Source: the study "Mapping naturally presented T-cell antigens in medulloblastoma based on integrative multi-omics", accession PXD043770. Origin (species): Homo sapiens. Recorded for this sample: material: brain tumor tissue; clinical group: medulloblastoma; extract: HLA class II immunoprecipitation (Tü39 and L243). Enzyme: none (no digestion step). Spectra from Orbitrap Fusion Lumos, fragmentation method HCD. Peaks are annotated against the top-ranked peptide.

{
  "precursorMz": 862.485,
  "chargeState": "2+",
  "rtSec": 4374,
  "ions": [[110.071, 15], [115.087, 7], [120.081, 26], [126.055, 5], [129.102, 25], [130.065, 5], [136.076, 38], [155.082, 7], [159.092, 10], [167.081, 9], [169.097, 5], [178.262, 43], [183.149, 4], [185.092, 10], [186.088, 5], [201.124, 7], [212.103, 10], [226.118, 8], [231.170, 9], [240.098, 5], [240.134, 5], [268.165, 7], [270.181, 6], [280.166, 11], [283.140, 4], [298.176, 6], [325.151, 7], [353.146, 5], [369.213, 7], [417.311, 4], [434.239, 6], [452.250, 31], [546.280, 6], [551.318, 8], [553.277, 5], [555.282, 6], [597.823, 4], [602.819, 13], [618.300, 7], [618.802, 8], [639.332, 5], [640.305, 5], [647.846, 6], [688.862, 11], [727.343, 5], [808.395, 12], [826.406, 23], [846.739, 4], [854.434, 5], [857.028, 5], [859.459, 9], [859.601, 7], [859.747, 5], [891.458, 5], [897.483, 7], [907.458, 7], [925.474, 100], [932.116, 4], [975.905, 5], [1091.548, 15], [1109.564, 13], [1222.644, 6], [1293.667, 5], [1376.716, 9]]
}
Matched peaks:
231.170	y2 +VI
553.277	b5
640.305	b6 +S
727.343	b7 +S
826.406	b8 +V
925.474	b9 +V
1109.564	b11 +PS
555.282	b11++
1222.644	b12 +I
1293.667	b13 +A
808.395	b8-H2O
907.458	b9-H2O
1091.548	b11-H2O
546.280	b11-H2O++
602.819	b12-H2O++
1376.716	b14-H2O
688.862	b14-H2O++
897.483	a9
280.166	int. PSI-H2O
298.176	int. PSI
369.213	int. PSIA
110.071	imm H
Sequence: SSIQHSSVVPSIATVVI (high, 99%)
Organism: Homo sapiens; Order taken from the database: S1-H5, P10-S11, T14-V15, V16-I17